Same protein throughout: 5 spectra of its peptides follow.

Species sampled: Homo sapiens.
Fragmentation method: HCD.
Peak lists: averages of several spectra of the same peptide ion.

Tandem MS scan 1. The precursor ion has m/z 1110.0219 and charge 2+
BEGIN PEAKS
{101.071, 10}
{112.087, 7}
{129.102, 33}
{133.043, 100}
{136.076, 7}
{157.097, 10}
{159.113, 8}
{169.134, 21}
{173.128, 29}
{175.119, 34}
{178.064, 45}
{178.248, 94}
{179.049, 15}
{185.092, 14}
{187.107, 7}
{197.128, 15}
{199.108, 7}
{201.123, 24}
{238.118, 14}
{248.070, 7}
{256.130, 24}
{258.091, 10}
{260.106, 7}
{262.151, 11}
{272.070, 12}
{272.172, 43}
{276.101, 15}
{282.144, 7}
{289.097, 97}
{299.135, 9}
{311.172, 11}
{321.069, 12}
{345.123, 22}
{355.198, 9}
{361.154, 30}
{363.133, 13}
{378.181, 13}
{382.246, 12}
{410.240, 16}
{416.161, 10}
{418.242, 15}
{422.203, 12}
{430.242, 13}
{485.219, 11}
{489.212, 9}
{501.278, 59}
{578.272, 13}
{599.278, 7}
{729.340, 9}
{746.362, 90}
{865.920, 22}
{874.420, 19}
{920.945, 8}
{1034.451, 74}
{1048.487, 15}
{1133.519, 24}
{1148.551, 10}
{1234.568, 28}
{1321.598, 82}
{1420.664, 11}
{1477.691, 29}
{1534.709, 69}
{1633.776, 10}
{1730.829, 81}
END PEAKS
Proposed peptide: TVC(cam)QPVGGVSTVC(cam)QPAC(cam)GVSR, probability 99%
Peaks accounted for:
| m/z | ion |
|---|---|
| 175.119 | y(1) |
| 262.151 | y(2) |
| 418.242 | y(4) |
| 578.272 | y(5) |
| 746.362 | y(7) |
| 874.420 | y(8) |
| 1034.451 | y(9) |
| 1133.519 | y(10) |
| 1234.568 | y(11) |
| 1321.598 | y(12) |
| 1420.664 | y(13) |
| 1477.691 | y(14) |
| 1534.709 | y(15) |
| 1633.776 | y(16) |
| 1730.829 | y(17) |
| 865.920 | y(17)^2 |
| 201.123 | b(2) |
| 361.154 | b(3) |
| 489.212 | b(4) |
| 729.340 | y(7)-NH3 |
| 920.945 | y(18)-H2O^2 |
| 173.128 | a(2) |
| 129.102 | VG-CO internal |
| 157.097 | VG internal |
| 159.113 | VS-CO internal |
| 169.134 | PV-CO internal |
| 187.107 | VS internal |
| 197.128 | PV internal |
| 260.106 | VC(cam) internal |
| 289.097 | C(cam)Q internal |
| 311.172 | PVGG internal |
| 410.240 | PVGGV internal |
| 485.219 | VC(cam)QP internal |
| 101.071 | Imm-Q |
| 112.087 | Imm-R-NH3 |
| 133.043 | Imm-C(cam) |

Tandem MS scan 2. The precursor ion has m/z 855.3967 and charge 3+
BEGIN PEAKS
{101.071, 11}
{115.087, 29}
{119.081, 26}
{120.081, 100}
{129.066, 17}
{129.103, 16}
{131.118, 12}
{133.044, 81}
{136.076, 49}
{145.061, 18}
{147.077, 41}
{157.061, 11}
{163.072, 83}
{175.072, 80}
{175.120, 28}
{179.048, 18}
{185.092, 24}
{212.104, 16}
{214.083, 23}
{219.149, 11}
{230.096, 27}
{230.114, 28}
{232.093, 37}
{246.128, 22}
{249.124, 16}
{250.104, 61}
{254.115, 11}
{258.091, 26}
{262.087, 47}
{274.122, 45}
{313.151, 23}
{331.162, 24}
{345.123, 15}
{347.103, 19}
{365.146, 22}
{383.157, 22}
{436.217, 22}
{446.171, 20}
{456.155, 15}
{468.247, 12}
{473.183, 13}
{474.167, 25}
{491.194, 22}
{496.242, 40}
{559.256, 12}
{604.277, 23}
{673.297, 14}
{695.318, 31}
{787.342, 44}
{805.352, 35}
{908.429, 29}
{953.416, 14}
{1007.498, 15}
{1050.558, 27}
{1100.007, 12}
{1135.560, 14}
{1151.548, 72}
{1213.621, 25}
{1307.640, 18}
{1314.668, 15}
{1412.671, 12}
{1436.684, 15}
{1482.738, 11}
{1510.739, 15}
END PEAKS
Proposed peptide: QTTC(cam)ISNPC(cam)STTYSRPLTFVSSG, probability 99%
Peaks accounted for:
| m/z | ion |
|---|---|
| 163.072 | y(2) |
| 250.104 | y(3) |
| 496.242 | y(5) |
| 1050.558 | y(10) |
| 1213.621 | y(11) |
| 1314.668 | y(12) |
| 230.114 | b(2) |
| 331.162 | b(3) |
| 491.194 | b(4) |
| 604.277 | b(5) |
| 805.352 | b(7) |
| 145.061 | y(2)-H2O |
| 232.093 | y(3)-H2O |
| 212.104 | b(2)-H2O |
| 313.151 | b(3)-H2O |
| 473.183 | b(4)-H2O |
| 474.167 | b(4)-NH3 |
| 673.297 | b(6)-H2O |
| 787.342 | b(7)-H2O |
| 1100.007 | b(19)-NH3^2 |
| 101.071 | a(1) |
| 147.077 | SS-CO internal |
| 157.061 | SS-H2O internal |
| 175.072 | SS internal |
| 230.096 | PC(cam)-CO internal |
| 246.128 | C(cam)I-CO internal |
| 249.124 | TF internal |
| 258.091 | PC(cam) internal |
| 262.087 | TC(cam) internal |
| 274.122 | C(cam)I internal |
| 345.123 | PC(cam)S internal |
| 446.171 | PC(cam)ST internal |
| 120.081 | Imm-F |
| 133.044 | Imm-C(cam) |
| 136.076 | Imm-Y |

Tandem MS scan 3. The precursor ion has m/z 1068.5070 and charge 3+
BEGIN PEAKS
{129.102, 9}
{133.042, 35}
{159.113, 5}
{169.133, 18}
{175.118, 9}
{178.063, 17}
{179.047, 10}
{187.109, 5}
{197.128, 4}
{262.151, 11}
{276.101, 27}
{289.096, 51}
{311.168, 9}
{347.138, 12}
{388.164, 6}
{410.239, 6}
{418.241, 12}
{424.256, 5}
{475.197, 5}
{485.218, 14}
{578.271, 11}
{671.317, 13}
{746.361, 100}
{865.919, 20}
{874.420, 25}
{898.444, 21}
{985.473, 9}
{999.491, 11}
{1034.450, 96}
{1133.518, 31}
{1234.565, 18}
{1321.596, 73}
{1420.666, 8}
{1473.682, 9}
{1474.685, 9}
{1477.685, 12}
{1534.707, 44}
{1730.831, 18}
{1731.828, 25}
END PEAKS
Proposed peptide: SVC(cam)QPVGGISTVC(cam)QPVGGVSTVC(cam)QPAC(cam)GVSR, probability 99%
Peaks accounted for:
| m/z | ion |
|---|---|
| 175.118 | y(1) |
| 262.151 | y(2) |
| 418.241 | y(4) |
| 578.271 | y(5) |
| 746.361 | y(7) |
| 874.420 | y(8) |
| 1034.450 | y(9) |
| 1133.518 | y(10) |
| 1234.565 | y(11) |
| 1321.596 | y(12) |
| 1420.666 | y(13) |
| 1477.685 | y(14) |
| 1534.707 | y(15) |
| 1730.831 | y(17) |
| 865.919 | y(17)^2 |
| 187.109 | b(2) |
| 347.138 | b(3) |
| 475.197 | b(4) |
| 671.317 | b(6) |
| 898.444 | b(9) |
| 985.473 | b(10) |
| 1473.682 | b(14) |
| 159.113 | a(2) |
| 169.133 | PV-CO internal |
| 197.128 | PV internal |
| 289.096 | C(cam)Q internal |
| 311.168 | PVGG internal |
| 388.164 | VC(cam)Q internal |
| 410.239 | PVGGV internal |
| 424.256 | PVGGI internal |
| 485.218 | VC(cam)QP internal |
| 133.042 | Imm-C(cam) |
| 1474.685 | b(14) iso1 |
| 1731.828 | y(17) iso1 |

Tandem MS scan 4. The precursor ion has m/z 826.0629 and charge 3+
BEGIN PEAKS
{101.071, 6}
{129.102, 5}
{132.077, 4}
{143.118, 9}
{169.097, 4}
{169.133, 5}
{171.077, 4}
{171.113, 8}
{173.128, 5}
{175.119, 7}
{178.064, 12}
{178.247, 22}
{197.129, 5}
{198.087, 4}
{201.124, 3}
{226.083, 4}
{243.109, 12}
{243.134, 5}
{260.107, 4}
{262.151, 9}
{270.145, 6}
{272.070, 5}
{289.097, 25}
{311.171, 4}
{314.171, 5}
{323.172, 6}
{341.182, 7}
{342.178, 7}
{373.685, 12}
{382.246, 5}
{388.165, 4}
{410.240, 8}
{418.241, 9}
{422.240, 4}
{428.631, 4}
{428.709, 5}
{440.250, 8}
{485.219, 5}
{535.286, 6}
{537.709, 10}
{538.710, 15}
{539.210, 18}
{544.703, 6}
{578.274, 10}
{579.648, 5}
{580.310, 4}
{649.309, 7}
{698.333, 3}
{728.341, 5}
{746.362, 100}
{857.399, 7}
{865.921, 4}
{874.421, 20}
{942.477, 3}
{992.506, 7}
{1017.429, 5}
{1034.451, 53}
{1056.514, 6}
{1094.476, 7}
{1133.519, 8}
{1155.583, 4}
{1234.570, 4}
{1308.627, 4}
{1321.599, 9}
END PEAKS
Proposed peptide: GISTVC(cam)QPVGGVSTVC(cam)QPAC(cam)GVSR, probability 99%
Peaks accounted for:
| m/z | ion |
|---|---|
| 175.119 | y(1) |
| 262.151 | y(2) |
| 418.241 | y(4) |
| 578.274 | y(5) |
| 649.309 | y(6) |
| 373.685 | y(7)^2 |
| 874.421 | y(8) |
| 1034.451 | y(9) |
| 1133.519 | y(10) |
| 1234.570 | y(11) |
| 1321.599 | y(12) |
| 865.921 | y(17)^2 |
| 171.113 | b(2) |
| 942.477 | b(9) |
| 1056.514 | b(11) |
| 1155.583 | b(12) |
| 857.399 | y(8)-NH3 |
| 428.709 | y(8)-H2O^2 |
| 1017.429 | y(9)-NH3 |
| 341.182 | b(4)-H2O |
| 440.250 | b(5)-H2O |
| 728.341 | b(7)-H2O |
| 143.118 | a(2) |
| 169.097 | PA internal |
| 169.133 | PV-CO internal |
| 173.128 | IS-CO internal |
| 197.129 | PV internal |
| 201.124 | IS internal |
| 260.107 | VC(cam) internal |
| 289.097 | C(cam)Q internal |
| 311.171 | PVGG internal |
| 388.165 | VC(cam)Q internal |
| 410.240 | PVGGV internal |
| 485.219 | VC(cam)QP internal |
| 101.071 | Imm-Q |

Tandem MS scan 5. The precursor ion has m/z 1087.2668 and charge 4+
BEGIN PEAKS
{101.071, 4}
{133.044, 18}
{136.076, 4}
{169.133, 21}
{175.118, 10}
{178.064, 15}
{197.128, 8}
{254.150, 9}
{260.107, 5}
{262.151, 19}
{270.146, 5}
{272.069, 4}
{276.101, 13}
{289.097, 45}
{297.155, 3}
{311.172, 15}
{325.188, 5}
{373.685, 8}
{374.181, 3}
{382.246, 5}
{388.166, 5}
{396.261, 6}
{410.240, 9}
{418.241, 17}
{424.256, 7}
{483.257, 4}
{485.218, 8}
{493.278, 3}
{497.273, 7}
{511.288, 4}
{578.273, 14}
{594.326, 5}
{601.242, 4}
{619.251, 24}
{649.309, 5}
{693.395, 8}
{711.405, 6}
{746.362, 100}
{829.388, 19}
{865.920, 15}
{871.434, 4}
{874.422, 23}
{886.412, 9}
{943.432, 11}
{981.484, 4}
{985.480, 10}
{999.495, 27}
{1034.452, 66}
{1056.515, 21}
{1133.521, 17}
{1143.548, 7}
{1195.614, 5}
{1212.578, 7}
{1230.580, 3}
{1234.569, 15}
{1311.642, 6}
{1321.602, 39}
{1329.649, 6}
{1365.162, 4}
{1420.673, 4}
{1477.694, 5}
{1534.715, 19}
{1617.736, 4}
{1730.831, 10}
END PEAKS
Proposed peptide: VSSGC(cam)QPLGGISSVC(cam)QPVGGISTVC(cam)QPVGGVSTVC(cam)QPAC(cam)GVSR, probability 99%
Peaks accounted for:
| m/z | ion |
|---|---|
| 175.118 | y(1) |
| 262.151 | y(2) |
| 418.241 | y(4) |
| 578.273 | y(5) |
| 649.309 | y(6) |
| 746.362 | y(7) |
| 373.685 | y(7)^2 |
| 874.422 | y(8) |
| 1034.452 | y(9) |
| 1133.521 | y(10) |
| 1234.569 | y(11) |
| 1321.602 | y(12) |
| 1420.673 | y(13) |
| 1477.694 | y(14) |
| 1534.715 | y(15) |
| 1730.831 | y(17) |
| 865.920 | y(17)^2 |
| 1365.162 | y(27)^2 |
| 619.251 | b(6) |
| 829.388 | b(8) |
| 886.412 | b(9) |
| 943.432 | b(10) |
| 1056.515 | b(11) |
| 1143.548 | b(12) |
| 1230.580 | b(13) |
| 1329.649 | b(14) |
| 1617.736 | b(16) |
| 601.242 | b(6)-H2O |
| 1212.578 | b(13)-H2O |
| 1311.642 | b(14)-H2O |
| 169.133 | PV-CO internal |
| 197.128 | PV internal |
| 254.150 | PVG internal |
| 260.107 | VC(cam) internal |
| 289.097 | C(cam)Q internal |
| 297.155 | QPA internal |
| 311.172 | PVGG internal |
| 325.188 | QPV internal |
| 388.166 | VC(cam)Q internal |
| 410.240 | PVGGV internal |
| 424.256 | PVGGI internal |
| 485.218 | VC(cam)QP internal |
| 497.273 | PVGGVS internal |
| 511.288 | PVGGIS internal |
| 101.071 | Imm-Q |
| 133.044 | Imm-C(cam) |
| 374.181 | y(7)^2 iso1 |

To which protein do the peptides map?
Keratin-associated protein 11-1 (KRTAP11-1, Q8IUC1).

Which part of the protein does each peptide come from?
QTTCISNPCSTTYSRPLTFVSSG (88-110), VSSGCQPLGGISSVCQPVGGISTVCQPVGGVSTVCQPACGVSR (107-149), SVCQPVGGISTVCQPVGGVSTVCQPACGVSR (119-149), GISTVCQPVGGVSTVCQPACGVSR (126-149), TVCQPVGGVSTVCQPACGVSR (129-149).

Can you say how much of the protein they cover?
The peptides include 62 of the 163 residues of the protein (38%).